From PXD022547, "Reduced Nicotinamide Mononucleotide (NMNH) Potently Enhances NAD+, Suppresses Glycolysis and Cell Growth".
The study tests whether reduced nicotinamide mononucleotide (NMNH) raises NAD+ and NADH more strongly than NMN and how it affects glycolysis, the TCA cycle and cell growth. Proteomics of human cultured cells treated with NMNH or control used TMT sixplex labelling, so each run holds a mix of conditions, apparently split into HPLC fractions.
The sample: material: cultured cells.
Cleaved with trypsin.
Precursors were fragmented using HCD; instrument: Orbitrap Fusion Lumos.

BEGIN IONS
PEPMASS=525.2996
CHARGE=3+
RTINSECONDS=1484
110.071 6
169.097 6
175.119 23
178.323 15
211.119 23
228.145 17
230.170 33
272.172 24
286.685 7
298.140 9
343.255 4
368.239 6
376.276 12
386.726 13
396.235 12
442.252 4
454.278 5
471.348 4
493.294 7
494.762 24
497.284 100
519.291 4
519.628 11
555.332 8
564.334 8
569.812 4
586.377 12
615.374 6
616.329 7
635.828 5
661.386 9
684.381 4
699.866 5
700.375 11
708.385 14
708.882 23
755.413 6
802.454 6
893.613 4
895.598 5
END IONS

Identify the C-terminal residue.
Arginine (R).

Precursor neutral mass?
Evaluating 3 × (m/z − 1.00728) gives 1572.877 Da.

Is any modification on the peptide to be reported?
Yes. On the peptide: a TMT 6/10/11-plex tag on K2.

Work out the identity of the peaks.
ion	m/z
y1	175.119
y4^2+	286.685
y6^2+	386.726
y8^2+	494.762
b2	471.348
b3	586.377
b5	802.454
y3-17	442.252
y4-17	555.332
y5-17	684.381
y6-17	755.413
p-17^3+	519.628
intact tag	230.170

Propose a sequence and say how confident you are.
* LK(+229.16)DSEAELQRR: 99%

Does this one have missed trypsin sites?
2; cleavage was missed after K2 and R10.

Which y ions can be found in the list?
y1, y4, y6 and y8.